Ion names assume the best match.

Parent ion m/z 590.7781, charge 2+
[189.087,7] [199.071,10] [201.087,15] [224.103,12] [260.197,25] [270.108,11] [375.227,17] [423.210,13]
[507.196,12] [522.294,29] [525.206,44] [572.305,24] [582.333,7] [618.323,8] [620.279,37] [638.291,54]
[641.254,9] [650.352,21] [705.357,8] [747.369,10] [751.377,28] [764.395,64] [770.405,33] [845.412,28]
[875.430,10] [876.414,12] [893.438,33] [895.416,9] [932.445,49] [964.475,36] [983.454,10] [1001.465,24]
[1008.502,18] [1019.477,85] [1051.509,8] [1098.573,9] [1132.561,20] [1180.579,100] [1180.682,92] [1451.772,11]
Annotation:
764.395	y6
964.475	y8
893.438	y7
522.294	y4
260.197	y2
650.352	y5
375.227	y3
876.414	y7-NH3
270.108	b3-H2O
199.071	b2-H2O
747.369	y6-NH3
875.430	y7-H2O
641.254	b6-H2O
1051.509	y9
189.087	a2
Hits:
* ESAENQFDLK: 99%
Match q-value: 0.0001; Stretches of unproven order: L9-K10

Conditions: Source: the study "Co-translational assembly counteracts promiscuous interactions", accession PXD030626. Source organism: Saccharomyces cerevisiae. Sample details: material: affinity pull-down eluate. Peptides were produced with trypsin as the protease. MS used: Orbitrap Fusion Lumos. Where isotope peaks gave a fragment's charge, it was converted to its singly charged m/z.